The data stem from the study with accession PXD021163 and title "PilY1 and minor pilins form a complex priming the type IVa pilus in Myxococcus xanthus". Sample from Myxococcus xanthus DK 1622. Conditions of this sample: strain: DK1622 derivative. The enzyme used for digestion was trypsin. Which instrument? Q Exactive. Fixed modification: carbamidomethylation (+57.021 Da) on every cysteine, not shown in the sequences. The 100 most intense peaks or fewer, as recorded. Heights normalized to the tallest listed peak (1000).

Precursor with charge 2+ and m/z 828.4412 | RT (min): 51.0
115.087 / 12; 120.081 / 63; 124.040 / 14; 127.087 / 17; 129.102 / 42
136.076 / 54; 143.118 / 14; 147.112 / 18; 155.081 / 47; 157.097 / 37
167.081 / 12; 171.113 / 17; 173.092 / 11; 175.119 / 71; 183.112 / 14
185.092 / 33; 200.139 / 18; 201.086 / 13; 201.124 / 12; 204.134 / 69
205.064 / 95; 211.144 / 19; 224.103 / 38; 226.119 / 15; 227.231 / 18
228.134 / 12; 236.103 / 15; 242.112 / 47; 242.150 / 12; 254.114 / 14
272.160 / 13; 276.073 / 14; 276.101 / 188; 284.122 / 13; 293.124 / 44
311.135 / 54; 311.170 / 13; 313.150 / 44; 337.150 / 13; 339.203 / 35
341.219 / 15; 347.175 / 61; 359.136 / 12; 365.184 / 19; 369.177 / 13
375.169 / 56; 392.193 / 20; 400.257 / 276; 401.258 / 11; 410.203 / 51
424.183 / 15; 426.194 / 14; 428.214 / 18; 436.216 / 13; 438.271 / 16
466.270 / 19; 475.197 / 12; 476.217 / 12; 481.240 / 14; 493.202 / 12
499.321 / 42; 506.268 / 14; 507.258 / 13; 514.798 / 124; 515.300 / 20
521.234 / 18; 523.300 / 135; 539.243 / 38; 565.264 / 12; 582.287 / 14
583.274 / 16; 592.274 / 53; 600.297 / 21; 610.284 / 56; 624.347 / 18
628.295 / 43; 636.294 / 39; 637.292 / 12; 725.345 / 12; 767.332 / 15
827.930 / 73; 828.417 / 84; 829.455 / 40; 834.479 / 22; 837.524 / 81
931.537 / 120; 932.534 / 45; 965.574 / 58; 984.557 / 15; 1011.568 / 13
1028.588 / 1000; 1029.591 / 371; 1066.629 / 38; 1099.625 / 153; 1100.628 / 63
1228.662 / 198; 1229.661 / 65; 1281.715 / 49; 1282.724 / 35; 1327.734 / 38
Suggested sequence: GPSSVEAPPPLTPPGPR
Match confidence: secure
Modified residues: none
Precursor mass error: -0.0 ppm
Explained intensity: 58%
Bonds covered: 11 of 16
Protein's organism: Myxococcus xanthus
Measured neutral mass: 1654.868 Da
Labelled peaks: [(127.087, "a2"), (155.081, "b2"), (157.097, "PS-CO internal"), (167.081, "PS-H2O internal"), (173.092, "EA-CO internal"), (175.119, "y1"), (185.092, "PS internal"), (201.086, "EA internal"), (211.144, "PL internal"), (224.103, "b3-H2O"), (242.112, "b3"), (311.135, "b4-H2O"), (410.203, "b5-H2O"), (428.214, "b5"), (466.270, "y9 2+"), (506.268, "y5-NH3"), (514.798, "y10 2+"), (515.300, "y10 2+ isotope"), (523.300, "y5"), (539.243, "b6-H2O"), (600.297, "a7"), (610.284, "b7-H2O"), (624.347, "y6"), (628.295, "b7"), (725.345, "b8"), (834.479, "y8"), (931.537, "y9"), (932.534, "y9 isotope"), (1011.568, "y10-NH3"), (1028.588, "y10"), (1029.591, "y10 isotope"), (1099.625, "y11"), (1100.628, "y11 isotope"), (1228.662, "y12"), (1229.661, "y12 isotope"), (1327.734, "y13")]
Another precursor seems to contribute: GM[Oxidation]AVTNTGAPIQVPVGK/2 at m/z 828.44, with y1 147.112, y2 204.134, b2 205.064, b3 276.101, b4 375.169, y4 400.257, b5 476.217, y5 499.321, y8 837.524, y10 965.574, y11 1066.629, y13 1281.715